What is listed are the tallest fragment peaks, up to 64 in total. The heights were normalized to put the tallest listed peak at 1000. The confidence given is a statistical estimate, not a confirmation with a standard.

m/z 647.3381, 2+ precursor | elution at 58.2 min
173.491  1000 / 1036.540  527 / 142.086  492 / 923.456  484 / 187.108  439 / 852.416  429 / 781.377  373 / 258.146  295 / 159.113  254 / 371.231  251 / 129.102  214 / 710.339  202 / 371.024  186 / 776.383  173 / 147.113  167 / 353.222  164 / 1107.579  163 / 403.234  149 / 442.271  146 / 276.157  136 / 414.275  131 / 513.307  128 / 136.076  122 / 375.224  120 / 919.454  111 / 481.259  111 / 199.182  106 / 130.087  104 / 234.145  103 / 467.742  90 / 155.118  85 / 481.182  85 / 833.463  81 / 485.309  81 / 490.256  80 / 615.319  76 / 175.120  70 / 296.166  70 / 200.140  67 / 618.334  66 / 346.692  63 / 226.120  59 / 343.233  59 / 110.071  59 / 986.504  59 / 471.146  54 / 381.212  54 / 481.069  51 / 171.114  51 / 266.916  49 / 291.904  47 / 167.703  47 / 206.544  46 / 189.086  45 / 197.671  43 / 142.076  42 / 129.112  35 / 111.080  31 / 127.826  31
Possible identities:
1. K(+58.01)ALAAAGYDVEK (prob. 0.75)
Marked peaks: 147.113 = y1; 276.157 = y2; 375.224 = y3; 490.256 = y4; 710.339 = y6; 781.377 = y7; 852.416 = y8; 923.456 = y9; 1036.540 = y10; 1107.579 = y11; 258.146 = b2; 371.231 = b3; 442.271 = b4; 513.307 = b5; 919.454 = b9; 129.102 = y1-H2O; 130.087 = y1-NH3; 353.222 = b3-H2O; 159.113 = a1; 343.233 = a3; 414.275 = a4; 485.309 = a5; 136.076 = immonium Y

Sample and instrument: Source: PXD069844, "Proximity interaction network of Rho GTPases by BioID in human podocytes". This sample is of Homo sapiens origin. Sample conditions: material: immortalized podocytes, streptavidin pulldown; treatment: BioID bait Cdc42; genotype: wild type. Digestion protease: trypsin. Data were collected on Orbitrap Fusion.